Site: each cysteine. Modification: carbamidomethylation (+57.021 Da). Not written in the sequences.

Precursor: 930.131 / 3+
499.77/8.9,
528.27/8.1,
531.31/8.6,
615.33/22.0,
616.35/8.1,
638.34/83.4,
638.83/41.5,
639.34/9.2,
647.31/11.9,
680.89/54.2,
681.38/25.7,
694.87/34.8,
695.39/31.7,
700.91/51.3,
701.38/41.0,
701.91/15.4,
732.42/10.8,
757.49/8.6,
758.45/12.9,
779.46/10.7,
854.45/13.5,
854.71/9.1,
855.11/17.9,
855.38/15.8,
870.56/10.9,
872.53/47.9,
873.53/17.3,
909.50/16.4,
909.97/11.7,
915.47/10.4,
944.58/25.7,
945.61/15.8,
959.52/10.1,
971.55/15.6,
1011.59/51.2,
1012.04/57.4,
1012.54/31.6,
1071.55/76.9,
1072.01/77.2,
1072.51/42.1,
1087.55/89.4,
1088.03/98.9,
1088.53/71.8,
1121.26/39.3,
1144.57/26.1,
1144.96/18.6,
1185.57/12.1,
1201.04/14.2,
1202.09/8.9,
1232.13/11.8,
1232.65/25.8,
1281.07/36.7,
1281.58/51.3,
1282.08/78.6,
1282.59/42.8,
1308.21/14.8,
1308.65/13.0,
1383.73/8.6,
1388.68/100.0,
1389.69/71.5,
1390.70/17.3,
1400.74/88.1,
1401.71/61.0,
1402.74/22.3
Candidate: [Gln->pyro-Glu]-QLLDHAAEHGYGIPAFNVNNLEQVR, 0.90
Modifications: cyclisation to pyroglutamate on the N-terminus | Calculated monoisotopic mass: 2787.3729 Da | Explained intensity: 33% | Cleavages seen: 10 of 24 | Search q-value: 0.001 | Organism: Acidithiobacillus caldus | Precursor neutral mass: 2787.371 Da | Order taken from the database: Q1-A7, E8-H9, Y11-G12, P14-A15, F16-N17, N20-L21, E22-R25
Peak identities: 1388.68 = b13, 1400.74 = y12, 638.34 = b12 2+, 1389.69 = b13 M+1, 1401.71 = y12 M+1, 700.91 = y12 2+, 872.53 = y7, 694.87 = b13 2+, 1232.65 = y10, 873.53 = y7 M+1, 909.50 = b17 2+, 971.55 = y8, 854.45 = y7-H2O, 758.45 = y6, 732.42 = b7, 499.77 = b9 2+, 531.31 = y4, 757.49 = y13 2+, 528.27 = b10 2+

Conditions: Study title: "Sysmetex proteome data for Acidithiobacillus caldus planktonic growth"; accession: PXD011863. Sample: Acidithiobacillus caldus. Sample conditions: material: planktonic cells. The proteins underwent trypsin digestion. Data acquired on LTQ Orbitrap Elite. Low-resolution MS/MS; allow 0.5 m/z on fragment masses.